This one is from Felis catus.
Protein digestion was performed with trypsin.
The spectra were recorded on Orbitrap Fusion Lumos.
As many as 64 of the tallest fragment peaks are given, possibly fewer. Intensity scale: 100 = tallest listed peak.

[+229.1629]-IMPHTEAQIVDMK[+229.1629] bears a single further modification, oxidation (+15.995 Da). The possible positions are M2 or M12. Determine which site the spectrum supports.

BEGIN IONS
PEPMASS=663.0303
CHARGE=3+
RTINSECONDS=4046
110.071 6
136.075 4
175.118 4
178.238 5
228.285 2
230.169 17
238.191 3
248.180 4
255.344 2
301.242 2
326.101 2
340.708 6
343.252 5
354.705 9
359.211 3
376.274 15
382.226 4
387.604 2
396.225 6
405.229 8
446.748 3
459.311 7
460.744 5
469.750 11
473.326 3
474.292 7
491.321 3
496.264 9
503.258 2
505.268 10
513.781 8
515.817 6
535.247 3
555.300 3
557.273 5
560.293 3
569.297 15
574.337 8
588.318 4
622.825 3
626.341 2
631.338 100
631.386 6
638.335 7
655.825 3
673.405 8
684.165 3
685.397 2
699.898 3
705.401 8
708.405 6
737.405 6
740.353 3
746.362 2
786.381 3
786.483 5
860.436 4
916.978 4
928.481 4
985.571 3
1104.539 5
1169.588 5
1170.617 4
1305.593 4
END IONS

A modification at M12 accounts for b6^2 at 469.750, b7^2 at 505.268 and b8^2 at 569.297, whereas one at M2 does not. The location is M12: [+229.1629]-IMPHTEAQIVDM[+15.9949]K[+229.1629].

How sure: 0.99
Fragment annotation: 110.071 [imm H], 230.169 [cleaved tag], 343.252 [b1], 354.705 [b4^2], 376.274 [y1], 396.225 [b5-H2O^2], 405.229 [b5^2], 459.311 [y2-CH4SO], 460.744 [b6-H2O^2], 469.750 [b6^2], 474.292 [b2], 496.264 [b7-H2O^2], 505.268 [b7^2], 560.293 [b8-H2O^2], 569.297 [b8^2], 574.337 [y3-CH4SO], 631.338 [y9-H2O^2], 638.335 [y3], 673.405 [y4-CH4SO], 708.405 [b4], 737.405 [y4], 786.483 [y5-CH4SO], 985.571 [y7-CH4SO]